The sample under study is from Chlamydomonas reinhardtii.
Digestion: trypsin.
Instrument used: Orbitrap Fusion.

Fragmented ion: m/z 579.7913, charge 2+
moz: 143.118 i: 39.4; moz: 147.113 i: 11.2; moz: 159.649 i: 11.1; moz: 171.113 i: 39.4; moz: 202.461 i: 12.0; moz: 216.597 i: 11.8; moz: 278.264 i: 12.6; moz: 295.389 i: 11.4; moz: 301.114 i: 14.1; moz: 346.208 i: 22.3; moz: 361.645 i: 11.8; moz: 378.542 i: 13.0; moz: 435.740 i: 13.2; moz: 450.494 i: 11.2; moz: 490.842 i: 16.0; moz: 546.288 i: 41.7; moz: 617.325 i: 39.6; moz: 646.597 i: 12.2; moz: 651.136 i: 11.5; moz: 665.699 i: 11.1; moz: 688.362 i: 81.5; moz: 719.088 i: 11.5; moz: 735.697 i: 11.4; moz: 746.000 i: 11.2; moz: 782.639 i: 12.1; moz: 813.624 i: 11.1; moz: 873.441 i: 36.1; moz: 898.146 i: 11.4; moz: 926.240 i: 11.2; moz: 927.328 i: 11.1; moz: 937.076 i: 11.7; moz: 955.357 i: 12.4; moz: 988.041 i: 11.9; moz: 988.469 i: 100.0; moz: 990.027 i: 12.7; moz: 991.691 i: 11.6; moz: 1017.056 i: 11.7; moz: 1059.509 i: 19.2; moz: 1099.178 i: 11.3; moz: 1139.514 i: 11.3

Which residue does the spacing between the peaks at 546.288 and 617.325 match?
Gap of 71.037 observed, consistent with residue mass 71.037 for alanine (A).

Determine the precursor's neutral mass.
M = (m/z − 1.00728) × 2 = 1157.568 Da.

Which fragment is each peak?
143.118	a2
147.113	y1
171.113	b2
301.114	int. DGQ
346.208	y4
546.288	y6
617.325	y7
688.362	y8
873.441	y10
988.469	y11
1059.509	y12

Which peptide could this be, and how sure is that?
{"VADGQAAAEGAAK": "99%"}

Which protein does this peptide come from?
Flavanone 4-reductase (CHLRE_13g569350v5, A0A2K3CZN9), residues 354 to 366.

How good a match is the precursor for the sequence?
Against the calculated m/z of 579.7911, the error is +0.3 ppm.